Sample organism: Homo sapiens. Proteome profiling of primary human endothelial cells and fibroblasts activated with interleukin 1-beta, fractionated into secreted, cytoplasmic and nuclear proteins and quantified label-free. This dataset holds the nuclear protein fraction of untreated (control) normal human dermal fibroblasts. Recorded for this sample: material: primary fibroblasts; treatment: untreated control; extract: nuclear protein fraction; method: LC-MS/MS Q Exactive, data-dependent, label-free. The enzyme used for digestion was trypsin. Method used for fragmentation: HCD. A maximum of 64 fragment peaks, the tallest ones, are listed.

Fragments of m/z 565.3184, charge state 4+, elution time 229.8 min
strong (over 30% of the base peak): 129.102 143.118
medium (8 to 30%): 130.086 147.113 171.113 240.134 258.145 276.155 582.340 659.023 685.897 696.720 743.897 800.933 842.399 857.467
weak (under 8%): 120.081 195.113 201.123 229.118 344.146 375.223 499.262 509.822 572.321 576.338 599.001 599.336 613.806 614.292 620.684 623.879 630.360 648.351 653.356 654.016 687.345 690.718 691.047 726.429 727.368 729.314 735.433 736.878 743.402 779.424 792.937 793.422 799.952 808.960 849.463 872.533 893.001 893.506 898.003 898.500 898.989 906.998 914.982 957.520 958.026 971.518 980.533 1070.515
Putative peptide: GLLDDLRNDLDRLFVKVEK
Est. probability: 99%
Mods: none
Precursor mass error: +0.6 ppm
Bonds covered: 9 of 18
Species: Homo sapiens
Precursor neutral mass: 2257.244 Da
Order not fixed by the main ion series: G1-L2, L6-D9, L10-D11, R12-K16
Assignments: 147.113 -> y1 +K, 276.155 -> y2 +E, 375.223 -> y3 +V, 509.822 -> y8++, 623.879 -> y10++ +LD, 582.340 -> y14+++, 620.684 -> y15+++ +D, 659.023 -> y16+++ +D, 696.720 -> y17+++ +L, 171.113 -> b2 +GL, 129.102 -> y1-H2O, 130.086 -> y1-NH3, 258.145 -> y2-H2O, 143.118 -> a2, 201.123 -> internal LD-CO, 229.118 -> internal LD, 344.146 -> internal LDD, 499.262 -> internal DLRN, 120.081 -> F immonium